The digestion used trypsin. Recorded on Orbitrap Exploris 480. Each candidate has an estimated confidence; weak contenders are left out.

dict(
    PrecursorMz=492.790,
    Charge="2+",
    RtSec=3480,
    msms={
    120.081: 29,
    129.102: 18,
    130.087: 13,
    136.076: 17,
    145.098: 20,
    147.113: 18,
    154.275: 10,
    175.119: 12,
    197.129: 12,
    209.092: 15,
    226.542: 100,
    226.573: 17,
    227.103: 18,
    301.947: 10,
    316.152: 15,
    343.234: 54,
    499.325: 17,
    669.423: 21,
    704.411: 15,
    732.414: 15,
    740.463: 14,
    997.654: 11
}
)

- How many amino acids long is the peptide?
  10 residues.

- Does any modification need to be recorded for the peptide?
  Yes. Modification list: acetylation on the N-terminus.

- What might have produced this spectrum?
  (+42.01)-TTAGLGVPVK
Confidence in the match: near certain

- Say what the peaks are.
  y1+	147.113
y3+	343.234
y5+	499.325
y7+	669.423
y8+	740.463
b3+	316.152
y1-H2O+	129.102
y1-NH3+	130.087
b2-H2O+	227.103

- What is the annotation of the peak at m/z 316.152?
  m/z 316.152 is labelled b3+, which refers to the first 3 residues (TTA), charge 1+.